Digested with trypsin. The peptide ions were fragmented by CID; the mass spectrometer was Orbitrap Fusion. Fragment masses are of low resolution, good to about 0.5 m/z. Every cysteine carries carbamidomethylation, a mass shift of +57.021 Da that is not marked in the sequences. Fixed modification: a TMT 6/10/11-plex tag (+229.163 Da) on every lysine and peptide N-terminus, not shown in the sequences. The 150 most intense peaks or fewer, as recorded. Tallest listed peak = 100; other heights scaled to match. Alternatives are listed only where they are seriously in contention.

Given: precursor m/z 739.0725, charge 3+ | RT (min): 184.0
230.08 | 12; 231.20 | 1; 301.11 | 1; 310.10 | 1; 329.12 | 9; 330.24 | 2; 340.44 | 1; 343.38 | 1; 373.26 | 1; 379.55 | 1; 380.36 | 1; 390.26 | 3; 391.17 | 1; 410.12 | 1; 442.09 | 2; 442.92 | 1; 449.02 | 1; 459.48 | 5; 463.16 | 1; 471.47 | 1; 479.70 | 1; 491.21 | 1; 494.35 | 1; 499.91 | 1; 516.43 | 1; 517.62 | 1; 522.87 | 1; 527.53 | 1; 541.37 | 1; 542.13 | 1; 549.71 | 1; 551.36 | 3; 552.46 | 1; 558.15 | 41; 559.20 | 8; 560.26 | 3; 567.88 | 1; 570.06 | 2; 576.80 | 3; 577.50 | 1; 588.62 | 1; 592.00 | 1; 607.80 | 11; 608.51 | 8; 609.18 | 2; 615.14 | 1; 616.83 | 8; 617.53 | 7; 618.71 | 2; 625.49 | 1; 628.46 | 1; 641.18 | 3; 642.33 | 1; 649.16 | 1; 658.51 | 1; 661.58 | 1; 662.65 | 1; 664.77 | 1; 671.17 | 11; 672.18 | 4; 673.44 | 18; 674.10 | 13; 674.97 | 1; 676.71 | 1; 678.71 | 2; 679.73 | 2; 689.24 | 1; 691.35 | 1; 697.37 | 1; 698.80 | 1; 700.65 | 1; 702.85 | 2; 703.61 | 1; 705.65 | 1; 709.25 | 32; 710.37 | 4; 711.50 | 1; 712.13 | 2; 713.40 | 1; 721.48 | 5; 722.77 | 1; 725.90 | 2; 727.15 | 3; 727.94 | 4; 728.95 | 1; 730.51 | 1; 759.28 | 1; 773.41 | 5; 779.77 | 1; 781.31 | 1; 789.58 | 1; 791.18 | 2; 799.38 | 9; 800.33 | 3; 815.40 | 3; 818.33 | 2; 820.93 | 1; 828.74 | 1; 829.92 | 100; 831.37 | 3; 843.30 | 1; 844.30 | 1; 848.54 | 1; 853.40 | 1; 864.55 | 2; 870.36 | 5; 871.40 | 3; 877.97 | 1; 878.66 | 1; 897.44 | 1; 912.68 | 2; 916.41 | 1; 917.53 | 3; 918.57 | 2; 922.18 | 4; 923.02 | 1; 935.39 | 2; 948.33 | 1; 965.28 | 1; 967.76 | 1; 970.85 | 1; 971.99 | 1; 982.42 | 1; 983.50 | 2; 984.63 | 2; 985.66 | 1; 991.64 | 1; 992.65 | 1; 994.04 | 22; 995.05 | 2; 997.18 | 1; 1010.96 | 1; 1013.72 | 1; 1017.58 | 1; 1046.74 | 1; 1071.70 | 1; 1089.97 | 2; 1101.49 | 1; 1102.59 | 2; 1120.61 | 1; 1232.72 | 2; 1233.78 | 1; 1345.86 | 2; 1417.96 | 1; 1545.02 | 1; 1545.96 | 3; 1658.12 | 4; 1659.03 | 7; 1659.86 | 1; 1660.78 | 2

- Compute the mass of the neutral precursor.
  Computed: 2214.196 Da. Method: (m/z − 1.00728) × 3.

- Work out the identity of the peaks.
  829.92 → b13++
558.15 → y5+
709.25 → b11++
994.04 → b16++
673.44 → b10++
230.08 → y2+
671.17 → y6+
607.80 → b9-H2O++
799.38 → y7+
616.83 → b9++
559.20 → y5+ M+1
773.41 → b12++
870.36 → y8+
672.18 → y6+ M+1
1658.12 → b13+
917.53 → b6+
800.33 → y7+ M+1
871.40 → y8+ M+1
1102.59 → b8-NH3+
918.57 → b6+ M+1

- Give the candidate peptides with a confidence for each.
  LQIYAVDSLLAQLPACPN
Estimated confidence: 99%

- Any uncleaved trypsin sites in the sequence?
  There are none.

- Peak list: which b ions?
  b6, b9, b10, b11, b12, b13 and b16.